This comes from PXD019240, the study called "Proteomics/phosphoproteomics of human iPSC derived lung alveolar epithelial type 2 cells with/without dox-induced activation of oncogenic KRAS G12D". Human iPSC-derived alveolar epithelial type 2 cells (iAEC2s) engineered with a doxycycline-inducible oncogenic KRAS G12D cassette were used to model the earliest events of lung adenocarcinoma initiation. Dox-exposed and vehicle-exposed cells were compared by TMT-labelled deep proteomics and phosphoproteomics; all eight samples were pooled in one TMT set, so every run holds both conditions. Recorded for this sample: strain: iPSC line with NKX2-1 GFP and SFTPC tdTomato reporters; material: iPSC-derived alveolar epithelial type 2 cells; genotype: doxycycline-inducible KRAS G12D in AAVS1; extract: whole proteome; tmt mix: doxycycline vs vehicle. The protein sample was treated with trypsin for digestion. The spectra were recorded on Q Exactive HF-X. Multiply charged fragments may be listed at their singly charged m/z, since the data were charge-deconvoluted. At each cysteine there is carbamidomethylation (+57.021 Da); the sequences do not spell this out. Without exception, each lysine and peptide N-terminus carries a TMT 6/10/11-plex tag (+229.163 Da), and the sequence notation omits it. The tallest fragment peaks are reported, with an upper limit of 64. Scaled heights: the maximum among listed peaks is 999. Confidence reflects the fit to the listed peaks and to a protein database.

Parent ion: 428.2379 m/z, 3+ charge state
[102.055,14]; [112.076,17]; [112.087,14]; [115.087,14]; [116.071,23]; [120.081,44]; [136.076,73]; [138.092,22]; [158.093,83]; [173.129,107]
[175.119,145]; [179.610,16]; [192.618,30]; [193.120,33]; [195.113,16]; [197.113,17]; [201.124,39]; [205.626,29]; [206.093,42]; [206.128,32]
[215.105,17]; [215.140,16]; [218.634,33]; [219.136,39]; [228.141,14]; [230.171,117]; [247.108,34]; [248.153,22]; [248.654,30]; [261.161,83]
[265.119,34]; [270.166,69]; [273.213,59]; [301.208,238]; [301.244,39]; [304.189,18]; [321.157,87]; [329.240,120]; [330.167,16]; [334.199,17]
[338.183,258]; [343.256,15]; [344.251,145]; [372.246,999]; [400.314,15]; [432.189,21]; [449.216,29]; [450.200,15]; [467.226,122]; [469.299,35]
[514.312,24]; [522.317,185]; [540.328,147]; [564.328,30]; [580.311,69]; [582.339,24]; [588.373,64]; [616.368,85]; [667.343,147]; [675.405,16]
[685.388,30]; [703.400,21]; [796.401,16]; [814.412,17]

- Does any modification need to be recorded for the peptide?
  None to report.

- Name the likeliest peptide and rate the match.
    AAPFSLEYR, probability 0.99

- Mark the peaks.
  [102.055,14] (imm(E)); [112.076,17] (unassigned); [112.087,14] (imm(R-NH3)); [115.087,14] (unassigned); [116.071,23] (unassigned); [120.081,44] (imm(F)); [136.076,73] (imm(Y)); [138.092,22] (unassigned); [158.093,83] (y1-NH3); [173.129,107] (int(SL-CO))
[175.119,145] (y1); [179.610,16] (unassigned); [192.618,30] (unassigned); [193.120,33] (unassigned); [195.113,16] (unassigned); [197.113,17] (unassigned); [201.124,39] (int(SL)); [205.626,29] (unassigned); [206.093,42] (unassigned); [206.128,32] (unassigned)
[215.105,17] (unassigned); [215.140,16] (unassigned); [218.634,33] (unassigned); [219.136,39] (unassigned); [228.141,14] (unassigned); [230.171,117] (intact tag); [247.108,34] (unassigned); [248.153,22] (unassigned); [248.654,30] (unassigned); [261.161,83] (unassigned)
[265.119,34] (unassigned); [270.166,69] (unassigned); [273.213,59] (a1); [301.208,238] (b1); [301.244,39] (unassigned); [304.189,18] (unassigned); [321.157,87] (y2-NH3); [329.240,120] (unassigned); [330.167,16] (int(SLE)); [334.199,17] (unassigned)
[338.183,258] (y2); [343.256,15] (unassigned); [344.251,145] (a2); [372.246,999] (b2); [400.314,15] (unassigned); [432.189,21] (unassigned); [449.216,29] (y3-H2O); [450.200,15] (y3-NH3); [467.226,122] (y3); [469.299,35] (b3)
[514.312,24] (unassigned); [522.317,185] (unassigned); [540.328,147] (unassigned); [564.328,30] (unassigned); [580.311,69] (y4); [582.339,24] (unassigned); [588.373,64] (a4); [616.368,85] (b4); [667.343,147] (y5); [675.405,16] (a5)
[685.388,30] (b5-H2O); [703.400,21] (b5); [796.401,16] (y6-H2O); [814.412,17] (y6)

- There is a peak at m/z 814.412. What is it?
  m/z 814.412 = y6; the last 6 residues (FSLEYR), charge 1+.